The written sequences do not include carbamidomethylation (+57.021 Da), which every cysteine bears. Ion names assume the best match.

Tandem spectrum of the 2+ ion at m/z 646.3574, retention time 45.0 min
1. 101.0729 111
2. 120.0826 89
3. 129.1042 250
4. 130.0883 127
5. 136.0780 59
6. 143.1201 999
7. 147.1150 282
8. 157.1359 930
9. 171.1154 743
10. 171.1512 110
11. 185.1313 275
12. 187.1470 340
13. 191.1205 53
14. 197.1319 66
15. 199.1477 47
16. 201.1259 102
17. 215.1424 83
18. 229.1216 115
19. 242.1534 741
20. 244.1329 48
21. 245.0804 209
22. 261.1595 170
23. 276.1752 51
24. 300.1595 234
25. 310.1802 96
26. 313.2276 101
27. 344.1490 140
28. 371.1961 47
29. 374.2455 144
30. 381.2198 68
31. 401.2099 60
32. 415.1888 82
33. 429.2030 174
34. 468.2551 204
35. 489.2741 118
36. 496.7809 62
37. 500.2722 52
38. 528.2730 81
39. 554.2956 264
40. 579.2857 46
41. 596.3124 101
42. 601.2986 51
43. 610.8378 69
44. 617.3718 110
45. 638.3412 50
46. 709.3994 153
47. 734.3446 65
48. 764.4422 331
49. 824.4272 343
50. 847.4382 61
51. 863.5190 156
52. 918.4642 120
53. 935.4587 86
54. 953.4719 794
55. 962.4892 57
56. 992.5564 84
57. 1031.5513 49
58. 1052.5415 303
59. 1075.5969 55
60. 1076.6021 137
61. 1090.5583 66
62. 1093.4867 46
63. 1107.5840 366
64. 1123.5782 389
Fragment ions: y1 +K 147.1150, y2 +N 261.1595, y3 +I 374.2455, y4 +D 489.2741, y5 +K 617.3718, y6 +F 764.4422, y7 +V 863.5190, y8 +E 992.5564, y8 2+ 496.7809, y9 +D 1107.5840, y9 2+ 554.2956, y10 2+ +I 610.8378, b2 +AI 185.1313, b3 +D 300.1595, b4 +E 429.2030, b5 +V 528.2730, b8 +FKD 918.4642, b9 +I 1031.5513, y1-H2O 129.1042, y1-NH3 130.0883, y2-NH3 244.1329, y9-NH3 1090.5583, a2 157.1359, a4 401.2099, int. DEV 344.1490, immonium F 120.0826
Match: AIDEVFKDINK
Reliability: near certain
Close rivals: none in contention
Chemical formula: C58H94N14O19; Precursor mass error: +14.1 ppm; Explained intensity: 40%; Bonds covered: 10 of 10; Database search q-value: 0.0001; Organism: Brochothrix thermosphacta; Order not shown by the fragments: none
Probably co-isolated: GIAVEDLQSAYK, 2+, precursor 647.35. Ions: b2 171.1154, b3 242.1534, y2 310.1802, y3 381.2198, y4 468.2551, y5 596.3124, y6 709.3994, y7 824.4272, y8 953.4719, y9 1052.5415, y10 1123.5782

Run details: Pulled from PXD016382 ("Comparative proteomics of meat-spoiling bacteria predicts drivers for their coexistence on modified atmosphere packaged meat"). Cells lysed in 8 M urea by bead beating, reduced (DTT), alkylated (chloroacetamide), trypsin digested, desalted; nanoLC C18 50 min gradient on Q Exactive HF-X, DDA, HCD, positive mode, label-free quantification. Sample conditions: material: bacterial cells; medium: meat simulation medium; time: exponential growth phase. Peptides were generated by digestion with trypsin. Instrument and fragmentation method: Q Exactive HF-X, HCD.